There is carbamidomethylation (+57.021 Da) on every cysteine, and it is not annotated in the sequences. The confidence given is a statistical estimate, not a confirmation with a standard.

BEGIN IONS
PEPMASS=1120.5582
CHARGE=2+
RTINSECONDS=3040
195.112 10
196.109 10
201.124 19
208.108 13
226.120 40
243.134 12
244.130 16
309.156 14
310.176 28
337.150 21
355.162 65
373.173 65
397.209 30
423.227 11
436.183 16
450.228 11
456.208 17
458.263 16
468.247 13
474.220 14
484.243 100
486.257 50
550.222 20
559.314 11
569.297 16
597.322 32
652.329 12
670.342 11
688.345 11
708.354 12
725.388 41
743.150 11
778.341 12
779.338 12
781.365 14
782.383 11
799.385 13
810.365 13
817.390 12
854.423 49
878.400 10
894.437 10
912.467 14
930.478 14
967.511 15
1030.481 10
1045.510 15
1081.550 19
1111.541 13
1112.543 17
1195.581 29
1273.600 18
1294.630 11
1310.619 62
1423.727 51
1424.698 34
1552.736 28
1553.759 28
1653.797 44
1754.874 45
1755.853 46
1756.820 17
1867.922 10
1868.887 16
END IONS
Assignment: [+27.9949]-SKELTTEIDNNIEQISSYK
Chance of being right: 0.50
Other contenders: SK[+27.9949]ELTTEIDNNIEQISSYK - 0.40; anything else - 0.10
Species: Homo sapiens
Peak annotations (first sequence):
310.176 y(2)
397.209 y(3)
484.243 y(4)
597.322 y(5)
725.388 y(6)
854.423 y(7)
967.511 y(8)
1081.550 y(9)
1195.581 y(10)
1310.619 y(11)
1423.727 y(12)
1552.736 y(13)
1653.797 y(14)
1754.874 y(15)
1867.922 y(16)
244.130 b(2)
373.173 b(3)
486.257 b(4)
688.345 b(6)
817.390 b(7)
930.478 b(8)
1045.510 b(9)
1273.600 b(11)
708.354 y(6)-NH3
226.120 b(2)-H2O
355.162 b(3)-H2O
468.247 b(4)-H2O
569.297 b(5)-H2O
670.342 b(6)-H2O
799.385 b(7)-H2O
912.467 b(8)-H2O
458.263 a(4)
1111.541 prec-H2O²⁺
201.124 int(IS)
243.134 int(EL)

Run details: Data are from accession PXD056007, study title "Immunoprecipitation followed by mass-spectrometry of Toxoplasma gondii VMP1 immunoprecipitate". The analysed material came from Toxoplasma gondii RH. The sample: strain: RH TIR1; material: tachyzoites grown in human foreskin fibroblasts; genotype: VMP1 auxin-inducible degron, HA-tagged; treatment: no auxin (IAA); time: 48 h post-infection; extract: anti-HA immunoprecipitate. The enzyme used for digestion was trypsin. MS instrument: Q Exactive HF | fragmentation: HCD.